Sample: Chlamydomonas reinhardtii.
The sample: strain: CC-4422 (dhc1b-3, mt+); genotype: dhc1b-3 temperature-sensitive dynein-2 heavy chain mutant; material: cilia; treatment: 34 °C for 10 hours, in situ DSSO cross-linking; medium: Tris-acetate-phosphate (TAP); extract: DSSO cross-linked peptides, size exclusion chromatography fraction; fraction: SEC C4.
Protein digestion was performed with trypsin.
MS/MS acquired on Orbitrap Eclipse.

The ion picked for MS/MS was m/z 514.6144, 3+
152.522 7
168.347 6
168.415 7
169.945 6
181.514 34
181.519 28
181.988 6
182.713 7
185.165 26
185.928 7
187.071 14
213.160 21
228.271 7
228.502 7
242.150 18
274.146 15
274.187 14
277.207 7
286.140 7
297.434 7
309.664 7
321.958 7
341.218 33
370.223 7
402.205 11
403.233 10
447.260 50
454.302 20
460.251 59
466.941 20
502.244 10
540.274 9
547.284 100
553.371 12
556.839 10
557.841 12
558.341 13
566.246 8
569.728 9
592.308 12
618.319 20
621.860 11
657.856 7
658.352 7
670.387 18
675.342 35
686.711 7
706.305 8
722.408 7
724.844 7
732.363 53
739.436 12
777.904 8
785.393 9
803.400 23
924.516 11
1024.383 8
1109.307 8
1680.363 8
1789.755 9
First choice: VLQLVGEAGGASGEVR
How sure: almost certain
PTMs: none; Formula: C65H112N20O23; Precursor mass error: +0.3 ppm; Matched intensity: 58%; Organism: Chlamydomonas reinhardtii; Order not fixed by the main ion series: V1-L2, G6-E7, V15-R16
Assigned peaks: 547.284 = y5; 460.251 = y4; 732.363 = y8; 675.342 = y7; 341.218 = b3; 185.165 = a2; 803.400 = y9; 213.160 = b2; 454.302 = b4; 618.319 = y6; 242.150 = int LQ; 274.146 = y5²⁺; 274.187 = y2; 187.071 = int GE; 592.308 = y13-H2O²⁺; 739.436 = b7; 553.371 = b5; 924.516 = b10; 402.205 = y9²⁺; 403.233 = y3; 785.393 = y9-H2O; 722.408 = b7-NH3; 286.140 = int VGE; 309.664 = y6²⁺